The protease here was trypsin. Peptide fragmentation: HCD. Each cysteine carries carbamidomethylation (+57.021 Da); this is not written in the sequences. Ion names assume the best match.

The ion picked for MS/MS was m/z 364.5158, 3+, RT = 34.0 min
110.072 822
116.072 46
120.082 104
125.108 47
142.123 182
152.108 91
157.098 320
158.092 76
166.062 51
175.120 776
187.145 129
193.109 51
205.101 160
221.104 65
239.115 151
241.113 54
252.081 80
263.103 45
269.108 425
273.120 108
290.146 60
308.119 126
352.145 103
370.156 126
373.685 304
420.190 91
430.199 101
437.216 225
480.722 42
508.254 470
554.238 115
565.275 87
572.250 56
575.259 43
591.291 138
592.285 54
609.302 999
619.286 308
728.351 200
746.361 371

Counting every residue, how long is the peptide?
Residues: 9.

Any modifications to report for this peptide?
None.

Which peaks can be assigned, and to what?
175.120 y1 +R, 290.146 y2 +D, 437.216 y3 +F, 508.254 y4 +A, 609.302 y5 +T, 746.361 y6 +H, 373.685 y6++, 158.092 y1-NH3, 273.120 y2-NH3, 420.190 y3-NH3, 591.291 y5-H2O, 728.351 y6-H2O, 430.199 y7-H2O++, 480.722 y8-H2O++, 187.145 a2, 221.104 int HT-H2O, 239.115 int HT, 241.113 int MH-CO, 263.103 int FD, 269.108 int MH, 352.145 int TMH-H2O, 370.156 int TMH, 110.072 imm. H, 120.082 imm. F

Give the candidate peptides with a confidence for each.
LTMHTAFDR [99%]

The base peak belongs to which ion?
m/z 609.302 is y5: the last 5 residues (TAFDR), charge 1+.

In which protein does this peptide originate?
WD repeat and FYVE domain-containing protein 3 (WDFY3, Q8IZQ1), residues 3396 to 3404.

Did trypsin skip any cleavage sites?
None were missed.